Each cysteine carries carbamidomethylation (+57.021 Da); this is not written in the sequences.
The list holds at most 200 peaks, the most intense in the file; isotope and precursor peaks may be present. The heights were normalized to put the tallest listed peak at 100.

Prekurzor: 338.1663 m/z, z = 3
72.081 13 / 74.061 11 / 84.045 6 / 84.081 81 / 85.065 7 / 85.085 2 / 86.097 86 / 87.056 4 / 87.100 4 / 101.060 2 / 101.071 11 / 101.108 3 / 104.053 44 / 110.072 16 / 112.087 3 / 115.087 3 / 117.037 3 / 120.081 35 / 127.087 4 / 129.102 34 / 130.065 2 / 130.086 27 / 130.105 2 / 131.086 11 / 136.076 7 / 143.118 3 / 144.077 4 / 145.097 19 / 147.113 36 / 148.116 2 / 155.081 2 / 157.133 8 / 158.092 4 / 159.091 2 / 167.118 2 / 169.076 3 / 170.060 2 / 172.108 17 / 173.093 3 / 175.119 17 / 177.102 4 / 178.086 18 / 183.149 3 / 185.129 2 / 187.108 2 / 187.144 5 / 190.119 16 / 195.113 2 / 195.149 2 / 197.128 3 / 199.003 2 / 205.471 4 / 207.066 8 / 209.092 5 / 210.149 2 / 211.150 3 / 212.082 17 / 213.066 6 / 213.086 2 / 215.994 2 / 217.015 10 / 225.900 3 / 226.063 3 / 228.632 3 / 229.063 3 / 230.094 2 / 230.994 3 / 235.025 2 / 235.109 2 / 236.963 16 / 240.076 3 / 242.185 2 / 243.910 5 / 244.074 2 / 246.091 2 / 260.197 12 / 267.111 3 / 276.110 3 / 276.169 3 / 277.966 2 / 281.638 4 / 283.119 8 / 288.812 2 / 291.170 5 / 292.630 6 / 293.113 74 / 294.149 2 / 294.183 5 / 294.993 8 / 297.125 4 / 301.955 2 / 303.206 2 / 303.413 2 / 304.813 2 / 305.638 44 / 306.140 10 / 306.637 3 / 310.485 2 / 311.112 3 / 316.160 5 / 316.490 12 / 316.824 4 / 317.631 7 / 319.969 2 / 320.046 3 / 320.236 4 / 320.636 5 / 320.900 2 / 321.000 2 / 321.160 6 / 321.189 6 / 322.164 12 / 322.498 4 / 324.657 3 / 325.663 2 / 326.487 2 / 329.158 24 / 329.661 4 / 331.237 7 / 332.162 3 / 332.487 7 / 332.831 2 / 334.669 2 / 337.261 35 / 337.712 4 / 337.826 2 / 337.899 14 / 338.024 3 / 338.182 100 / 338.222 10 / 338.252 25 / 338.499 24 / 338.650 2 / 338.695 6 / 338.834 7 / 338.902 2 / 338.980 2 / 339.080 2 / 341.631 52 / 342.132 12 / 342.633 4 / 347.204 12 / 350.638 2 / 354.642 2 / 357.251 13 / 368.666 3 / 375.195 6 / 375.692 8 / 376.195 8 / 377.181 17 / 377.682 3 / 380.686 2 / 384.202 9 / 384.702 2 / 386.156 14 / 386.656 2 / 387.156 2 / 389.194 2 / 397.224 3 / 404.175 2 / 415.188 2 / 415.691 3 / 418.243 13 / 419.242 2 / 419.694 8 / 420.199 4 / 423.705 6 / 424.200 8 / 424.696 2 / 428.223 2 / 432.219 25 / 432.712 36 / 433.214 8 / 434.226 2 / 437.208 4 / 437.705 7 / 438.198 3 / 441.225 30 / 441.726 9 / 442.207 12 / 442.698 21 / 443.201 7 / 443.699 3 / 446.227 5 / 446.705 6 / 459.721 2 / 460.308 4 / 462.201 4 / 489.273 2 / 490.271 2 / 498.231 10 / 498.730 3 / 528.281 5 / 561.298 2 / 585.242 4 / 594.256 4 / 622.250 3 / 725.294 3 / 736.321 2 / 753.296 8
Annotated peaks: {"72.081": "imm. V", "74.061": "y1 2+", "84.081": "imm. K-NH3", "85.085": "imm. K-NH3 isotope", "86.097": "imm. L/I", "87.056": "imm. N", "87.100": "imm. L/I isotope", "101.108": "imm. K", "104.053": "imm. M", "129.102": "y1-H2O", "130.086": "y1-NH3", "130.105": "y1-H2O isotope", "147.113": "y1", "148.116": "y1 isotope", "229.063": "b2-NH3", "242.185": "y2-H2O", "246.091": "b2", "260.197": "y2", "331.237": "y3", "332.162": "precursor-H2O 3+", "332.487": "precursor-NH3 3+", "334.669": "y6 2+", "375.195": "y7-H2O 2+", "375.692": "y7-NH3 2+", "384.202": "y7 2+", "384.702": "y7 2+ isotope", "432.219": "y8-H2O 2+", "432.712": "y8-NH3 2+", "433.214": "y8-NH3 2+ isotope", "441.225": "y8 2+", "441.726": "y8 2+ isotope", "725.294": "a7", "753.296": "b7"}
Assignment: MNVLADALK plus a calcium ion in place of two protons (+37.947 Da), site not determined
Est. probability: 90%
Organism: Homo sapiens

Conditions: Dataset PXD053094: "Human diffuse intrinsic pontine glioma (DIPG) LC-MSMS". The sample under study is from Homo sapiens. Conditions of this sample: material: anti-Flag immunoprecipitate from whole-cell lysate; extract: Flag affinity pull-down, SDS-PAGE gel bands. Digest: trypsin. The mass spectrometer used was Q Exactive HF, with HCD as the fragmentation method.